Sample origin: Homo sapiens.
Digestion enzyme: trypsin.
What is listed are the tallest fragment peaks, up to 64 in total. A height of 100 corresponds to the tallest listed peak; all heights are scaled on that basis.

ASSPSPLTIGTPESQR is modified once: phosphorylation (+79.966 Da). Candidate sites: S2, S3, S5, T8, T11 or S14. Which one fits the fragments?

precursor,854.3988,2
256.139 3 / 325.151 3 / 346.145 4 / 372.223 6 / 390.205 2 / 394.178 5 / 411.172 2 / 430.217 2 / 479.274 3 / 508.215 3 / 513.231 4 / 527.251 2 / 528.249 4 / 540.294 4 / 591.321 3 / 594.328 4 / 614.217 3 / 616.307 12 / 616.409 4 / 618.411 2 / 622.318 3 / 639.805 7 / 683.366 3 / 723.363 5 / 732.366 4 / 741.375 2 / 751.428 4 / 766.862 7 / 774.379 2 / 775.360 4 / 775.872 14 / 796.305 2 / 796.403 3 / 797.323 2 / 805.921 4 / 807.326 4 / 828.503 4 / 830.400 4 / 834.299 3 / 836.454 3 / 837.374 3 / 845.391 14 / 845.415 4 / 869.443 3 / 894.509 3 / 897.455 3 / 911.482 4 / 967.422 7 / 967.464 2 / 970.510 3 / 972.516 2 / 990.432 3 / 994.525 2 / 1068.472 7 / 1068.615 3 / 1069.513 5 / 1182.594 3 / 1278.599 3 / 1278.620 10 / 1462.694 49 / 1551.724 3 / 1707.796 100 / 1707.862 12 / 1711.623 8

So it is T11: ASSPSPLTIGT[Phospho]PESQR. The ions b8+ at 741.375, b10+ at 911.482 and y8+ at 967.422 fit T11 and not T8. y3+ at 390.205 and y5+ at 616.307: consistent with T11, not with S14. Fits T11, not S5: y11++ at 639.805, y8+ at 967.422 and y9+ at 1068.472.

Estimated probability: 99%
Annotation:
1707.796	p+
1462.694	y13+
845.391	p-H2O++
616.307	y5+
766.862	y14-NH3++
639.805	y11++
967.422	y8+
1068.472	y9+
723.363	b8-H2O+
775.360	y14++
911.482	b10+
836.454	b9-H2O+
869.443	y8-H3PO4+
970.510	y9-H3PO4+
622.318	b7-H2O+
1278.599	y11+
325.151	b4-H2O+
527.251	b6+
741.375	b8+
994.525	b11-H3PO4+
797.323	y6+
390.205	y3+